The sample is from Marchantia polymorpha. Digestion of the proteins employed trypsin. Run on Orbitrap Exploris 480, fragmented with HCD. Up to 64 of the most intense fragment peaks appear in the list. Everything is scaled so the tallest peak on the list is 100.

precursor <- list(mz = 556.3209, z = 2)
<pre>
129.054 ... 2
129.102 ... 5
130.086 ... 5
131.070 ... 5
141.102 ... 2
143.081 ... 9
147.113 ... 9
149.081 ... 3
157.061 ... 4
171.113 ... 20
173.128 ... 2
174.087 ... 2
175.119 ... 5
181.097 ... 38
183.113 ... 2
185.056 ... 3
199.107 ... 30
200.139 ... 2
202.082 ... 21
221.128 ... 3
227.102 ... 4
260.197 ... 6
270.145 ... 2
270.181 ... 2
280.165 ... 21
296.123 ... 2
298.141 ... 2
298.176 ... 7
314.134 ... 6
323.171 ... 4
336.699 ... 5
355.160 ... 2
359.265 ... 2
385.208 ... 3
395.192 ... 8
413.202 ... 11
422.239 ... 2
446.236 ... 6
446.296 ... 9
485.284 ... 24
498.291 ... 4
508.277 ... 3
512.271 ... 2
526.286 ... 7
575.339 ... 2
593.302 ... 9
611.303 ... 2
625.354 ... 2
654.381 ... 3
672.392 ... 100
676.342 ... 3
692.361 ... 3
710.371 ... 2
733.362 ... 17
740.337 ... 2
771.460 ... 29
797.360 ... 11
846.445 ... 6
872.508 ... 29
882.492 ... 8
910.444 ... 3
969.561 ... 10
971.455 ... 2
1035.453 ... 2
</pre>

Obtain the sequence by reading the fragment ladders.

Precursor (2+) at m/z 556.3209: neutral mass 1110.627 Da.

y series from the C-terminal end, starting value H2O + H+ (19.018):
y1 147.113: +128.095 = K
y2 260.197: +113.084 = L/I
y3 359.265: +99.068 = V
y4 446.296: +87.031 = S
y5 575.339: +129.043 = E
y6 672.392: +97.053 = P
y7 771.460: +99.068 = V
y8 872.508: +101.048 = T
y9 969.561: +97.053 = P
Taking the last y ion from MH+ leaves 142.07 = perhaps A + A

Result: [142.07 Da]PTVPESVLK, incomplete where a mass is shown. L stands for leucine or isoleucine, which have the same mass.

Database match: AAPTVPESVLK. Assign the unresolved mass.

142.07 = AA (calculated 142.074)
Total: 1110.628 Da calculated, 1110.627 Da from the precursor.

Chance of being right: 99%
Annotation: 129.102 y(1)-H2O, 130.086 y(1)-NH3, 143.081 b(2), 147.113 y(1), 171.113 internal PT-CO, 181.097 internal PT-H2O, 199.107 internal PT, 227.102 internal PE, 260.197 y(2), 270.145 internal APT, 280.165 internal PTV-H2O, 296.123 internal PES-H2O, 298.176 internal PTV, 314.134 internal PES, 323.171 b(4)-H2O, 336.699 y(6)++, 359.265 y(3), 413.202 internal VPES, 422.239 b(5)-H2O, 446.296 y(4), 485.284 y(9)++, 526.286 internal PESVL, 575.339 y(5), 611.303 internal PTVPES, 654.381 y(6)-H2O, 672.392 y(6), 771.460 y(7), 872.508 y(8), 969.561 y(9)